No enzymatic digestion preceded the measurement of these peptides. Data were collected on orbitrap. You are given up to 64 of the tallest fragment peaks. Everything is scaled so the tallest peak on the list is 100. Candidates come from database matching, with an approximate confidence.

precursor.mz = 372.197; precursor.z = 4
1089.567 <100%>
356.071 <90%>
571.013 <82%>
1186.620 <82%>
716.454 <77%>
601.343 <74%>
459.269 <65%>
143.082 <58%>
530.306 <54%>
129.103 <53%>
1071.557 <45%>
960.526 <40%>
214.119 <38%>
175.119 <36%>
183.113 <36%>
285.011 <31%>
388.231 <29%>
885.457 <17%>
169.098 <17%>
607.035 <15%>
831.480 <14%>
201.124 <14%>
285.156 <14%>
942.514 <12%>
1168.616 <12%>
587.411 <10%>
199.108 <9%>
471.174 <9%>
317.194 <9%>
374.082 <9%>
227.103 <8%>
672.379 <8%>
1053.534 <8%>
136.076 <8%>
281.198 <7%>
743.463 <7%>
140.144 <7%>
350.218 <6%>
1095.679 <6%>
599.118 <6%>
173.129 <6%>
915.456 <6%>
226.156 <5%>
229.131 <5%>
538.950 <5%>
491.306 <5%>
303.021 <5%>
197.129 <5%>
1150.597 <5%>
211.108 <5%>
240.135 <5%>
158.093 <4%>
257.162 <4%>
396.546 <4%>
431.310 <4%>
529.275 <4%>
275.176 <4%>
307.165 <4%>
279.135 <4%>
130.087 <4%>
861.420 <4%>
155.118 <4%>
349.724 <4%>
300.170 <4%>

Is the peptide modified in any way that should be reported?
No modifications to list.

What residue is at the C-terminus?
Arginine, symbol R.

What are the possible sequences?
EVAPEEDERKKR
Confidence: very strong
Lower-ranked matches: -

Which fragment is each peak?
175.119 -> y1; 431.310 -> y3; 587.411 -> y4; 716.454 -> y5; 831.480 -> y6; 960.526 -> y7; 1089.567 -> y8; 1186.620 -> y9; 158.093 -> y1-NH3; 349.724 -> y5-H2O^2; 350.218 -> y5-NH3^2; 942.514 -> y7-H2O; 1071.557 -> y8-H2O; 1168.616 -> y9-H2O; 211.108 -> b2-H2O; 201.124 -> a2; 471.174 -> internal PEED; 529.275 -> internal DERK

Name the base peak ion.
That's y8 at m/z 1089.567, in other words the last 8 residues (EEDERKKR), charge 1+.

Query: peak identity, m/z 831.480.
The ion y6 gives the peak at m/z 831.480; it corresponds to the last 6 residues (DERKKR), charge 1+.

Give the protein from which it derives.
Cyclic AMP-dependent transcription factor ATF-3 (ATF3, P18847), residues 80 to 91.

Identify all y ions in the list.
y1, y3, y4, y5, y6, y7, y8 and y9.